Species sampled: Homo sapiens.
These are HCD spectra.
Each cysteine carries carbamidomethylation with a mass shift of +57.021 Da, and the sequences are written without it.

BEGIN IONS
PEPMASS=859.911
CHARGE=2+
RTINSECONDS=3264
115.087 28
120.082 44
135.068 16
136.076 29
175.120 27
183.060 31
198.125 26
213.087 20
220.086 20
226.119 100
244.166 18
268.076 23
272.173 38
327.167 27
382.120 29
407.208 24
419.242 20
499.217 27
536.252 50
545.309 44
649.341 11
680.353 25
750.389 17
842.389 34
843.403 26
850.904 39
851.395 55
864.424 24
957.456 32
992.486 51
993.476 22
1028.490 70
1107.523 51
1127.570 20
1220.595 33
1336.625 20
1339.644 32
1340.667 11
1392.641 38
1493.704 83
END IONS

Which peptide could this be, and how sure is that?
  PQTGDLDQNTIETMR: confident

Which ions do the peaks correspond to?
m/z 175.120: y1
m/z 407.208: y3
m/z 536.252: y4
m/z 649.341: y5
m/z 750.389: y6
m/z 864.424: y7
m/z 992.486: y8
m/z 1107.523: y9
m/z 1220.595: y10
m/z 1392.641: y12
m/z 1493.704: y13
m/z 226.119: b2
m/z 327.167: b3
m/z 499.217: b5
m/z 198.125: a2
m/z 850.904: precursor-H2O 2+
m/z 851.395: precursor-NH3 2+

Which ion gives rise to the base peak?
For m/z 226.119, the assignment is b2: the first 2 residues (PQ), charge 1+.

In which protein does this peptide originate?
72 kDa type IV collagenase (MMP2, P08253), residues 84 to 98.

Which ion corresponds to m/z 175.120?
The ion y1 gives the peak at m/z 175.120; it corresponds to the last residue (R), charge 1+.